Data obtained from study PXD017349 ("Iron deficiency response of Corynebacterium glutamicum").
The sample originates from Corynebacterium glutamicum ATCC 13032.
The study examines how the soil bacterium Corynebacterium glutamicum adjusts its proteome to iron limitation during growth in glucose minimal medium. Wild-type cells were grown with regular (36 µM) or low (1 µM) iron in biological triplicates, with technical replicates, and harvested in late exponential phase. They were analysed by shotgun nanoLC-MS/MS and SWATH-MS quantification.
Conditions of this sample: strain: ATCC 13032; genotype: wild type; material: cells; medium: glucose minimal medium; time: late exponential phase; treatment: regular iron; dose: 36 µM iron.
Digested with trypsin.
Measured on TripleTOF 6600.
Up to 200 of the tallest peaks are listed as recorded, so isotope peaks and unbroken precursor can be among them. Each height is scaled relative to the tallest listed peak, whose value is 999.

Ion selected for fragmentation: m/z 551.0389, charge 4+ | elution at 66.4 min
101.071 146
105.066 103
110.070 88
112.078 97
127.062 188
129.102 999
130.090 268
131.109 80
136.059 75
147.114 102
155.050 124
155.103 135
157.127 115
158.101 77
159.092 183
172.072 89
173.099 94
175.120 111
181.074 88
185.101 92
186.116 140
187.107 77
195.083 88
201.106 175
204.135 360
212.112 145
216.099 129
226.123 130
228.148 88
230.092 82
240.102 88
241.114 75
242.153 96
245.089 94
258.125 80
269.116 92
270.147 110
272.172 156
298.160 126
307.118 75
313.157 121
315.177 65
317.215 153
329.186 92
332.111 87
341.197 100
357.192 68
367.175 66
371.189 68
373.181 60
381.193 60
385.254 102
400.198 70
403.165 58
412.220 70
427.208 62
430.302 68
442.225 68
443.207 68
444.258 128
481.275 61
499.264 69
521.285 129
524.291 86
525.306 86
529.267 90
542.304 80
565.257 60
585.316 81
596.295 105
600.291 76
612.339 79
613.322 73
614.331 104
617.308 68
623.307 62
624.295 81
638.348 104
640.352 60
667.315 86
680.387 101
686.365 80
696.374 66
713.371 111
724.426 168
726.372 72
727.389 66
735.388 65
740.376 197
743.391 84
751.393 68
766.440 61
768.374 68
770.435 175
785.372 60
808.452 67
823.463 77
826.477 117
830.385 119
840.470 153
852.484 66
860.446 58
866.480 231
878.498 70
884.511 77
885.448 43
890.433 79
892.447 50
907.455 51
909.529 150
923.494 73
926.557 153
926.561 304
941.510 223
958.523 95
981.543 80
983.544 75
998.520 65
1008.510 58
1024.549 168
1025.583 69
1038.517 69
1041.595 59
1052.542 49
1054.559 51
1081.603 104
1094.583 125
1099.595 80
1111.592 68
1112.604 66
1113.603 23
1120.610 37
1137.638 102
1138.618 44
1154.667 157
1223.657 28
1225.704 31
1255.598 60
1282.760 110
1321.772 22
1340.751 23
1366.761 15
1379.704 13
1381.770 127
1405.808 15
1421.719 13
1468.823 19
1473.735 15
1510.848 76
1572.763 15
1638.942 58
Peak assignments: [(147.114, "y1 +K"), (204.135, "y2 +G"), (317.215, "y3 +I"), (430.302, "y4 +I"), (890.433, "y8"), (172.072, "b2 +GN"), (129.102, "y1-H2O"), (187.107, "y2-NH3"), (743.391, "y7-H2O"), (638.348, "b6-H2O"), (768.374, "b7-NH3"), (1223.657, "b11-NH3")]
Candidate: GNTNLREVLDKAESDEIIGK
Confidence: good
Could also be: none in contention
Mods: none
Theoretical neutral mass: 2200.1335 Da
Error: -3.2 ppm
Explained intensity: 15%
Backbone bonds with an ion: 6 of 19
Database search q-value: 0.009
Taxon: Corynebacterium glutamicum
Residues whose order the peaks leave open: G1-N2, T3-A12, E13-E16